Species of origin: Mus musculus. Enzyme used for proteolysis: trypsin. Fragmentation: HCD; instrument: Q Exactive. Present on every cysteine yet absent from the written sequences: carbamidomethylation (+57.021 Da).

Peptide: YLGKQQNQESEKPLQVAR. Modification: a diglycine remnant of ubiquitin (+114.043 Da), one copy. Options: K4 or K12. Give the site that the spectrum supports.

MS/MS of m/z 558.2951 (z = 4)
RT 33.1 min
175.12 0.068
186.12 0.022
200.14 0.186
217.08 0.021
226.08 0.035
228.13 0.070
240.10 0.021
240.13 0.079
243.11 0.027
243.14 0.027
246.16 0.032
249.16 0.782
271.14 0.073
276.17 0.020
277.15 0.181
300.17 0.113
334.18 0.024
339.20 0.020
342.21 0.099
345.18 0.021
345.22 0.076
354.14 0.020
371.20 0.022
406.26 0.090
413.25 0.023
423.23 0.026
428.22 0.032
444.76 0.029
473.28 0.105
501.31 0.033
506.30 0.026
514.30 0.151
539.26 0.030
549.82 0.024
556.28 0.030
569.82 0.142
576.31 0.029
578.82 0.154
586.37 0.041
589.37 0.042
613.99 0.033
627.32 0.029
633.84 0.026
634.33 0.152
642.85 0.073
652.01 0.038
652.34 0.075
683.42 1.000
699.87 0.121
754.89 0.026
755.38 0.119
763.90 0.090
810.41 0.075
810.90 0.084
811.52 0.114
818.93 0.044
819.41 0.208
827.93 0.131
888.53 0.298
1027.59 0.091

What is seen for y9++ at 514.30, y10++ at 578.82 and y14++ at 827.93 fits K4 and does not fit K12. YLGK[GG]QQNQESEKPLQVAR, modified at K4.

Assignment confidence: confident, 99%
Annotated peaks: 175.12: y1 | 200.14: internal QV-CO | 217.08: internal ES | 228.13: internal QV | 243.11: internal QN | 246.16: y2 | 249.16: a2 | 277.15: b2 | 300.17: internal GK[GG] | 334.18: b3 | 339.20: internal PLQ | 342.21: y6++ | 345.22: y3 | 371.20: internal K[GG]Q | 406.26: y7++ | 413.25: internal LGK[GG] | 428.22: internal GK[GG]Q | 473.28: y4 | 514.30: y9++ | 556.28: internal GK[GG]QQ | 569.82: y10-H2O++ | 576.31: b4 | 578.82: y10++ | 586.37: y5 | 633.84: y11-H2O++ | 634.33: y11-NH3++ | 642.85: y11++ | 652.01: y16+++ | 683.42: y6 | 699.87: y12++ | 754.89: y13-H2O++ | 755.38: y13-NH3++ | 763.90: y13++ | 811.52: y7 | 818.93: y14-H2O++ | 819.41: y14-NH3++ | 827.93: y14++ | 1027.59: y9